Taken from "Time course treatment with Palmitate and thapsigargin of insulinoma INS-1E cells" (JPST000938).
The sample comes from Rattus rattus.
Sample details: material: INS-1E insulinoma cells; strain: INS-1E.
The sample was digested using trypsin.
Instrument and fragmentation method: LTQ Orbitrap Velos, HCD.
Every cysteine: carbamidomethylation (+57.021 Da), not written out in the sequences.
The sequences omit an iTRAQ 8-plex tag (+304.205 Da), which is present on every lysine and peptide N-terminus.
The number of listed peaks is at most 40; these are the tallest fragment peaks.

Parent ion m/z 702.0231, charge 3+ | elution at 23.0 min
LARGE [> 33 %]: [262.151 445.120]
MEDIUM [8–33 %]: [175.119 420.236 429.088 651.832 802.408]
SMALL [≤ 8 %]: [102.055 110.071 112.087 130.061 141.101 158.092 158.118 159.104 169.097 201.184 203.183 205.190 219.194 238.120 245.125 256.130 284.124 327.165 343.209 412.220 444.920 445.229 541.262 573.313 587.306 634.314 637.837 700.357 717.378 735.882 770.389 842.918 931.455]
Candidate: DTGRPGEGVEPASAVDSR 0.90
Calculated mass: 2103.0499 Da; Precursor error: -1.2 ppm; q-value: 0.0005; From protein: A-kinase anchor protein 13 (Akap13, F1M3G7); Position in protein: 363-380
What each peak is: 102.055 (imm. E), 112.087 (imm. R-NH3), 141.101 (int(PA-CO)), 158.092 (y1-NH3), 169.097 (int(PA)), 175.119 (y1), 238.120 (int(PAS-H2O)), 245.125 (y2-NH3), 256.130 (int(PAS)), 262.151 (y2), 284.124 (int(PGE)), 327.165 (int(PASA)), 420.236 (b1), 541.262 (int(PASAVD)), 587.306 (b9²⁺), 634.314 (y6), 651.832 (b10²⁺), 700.357 (b11²⁺), 717.378 (b4-NH3), 735.882 (b12²⁺), 770.389 (b13-H2O²⁺), 802.408 (y8), 842.918 (y17²⁺), 931.455 (y9)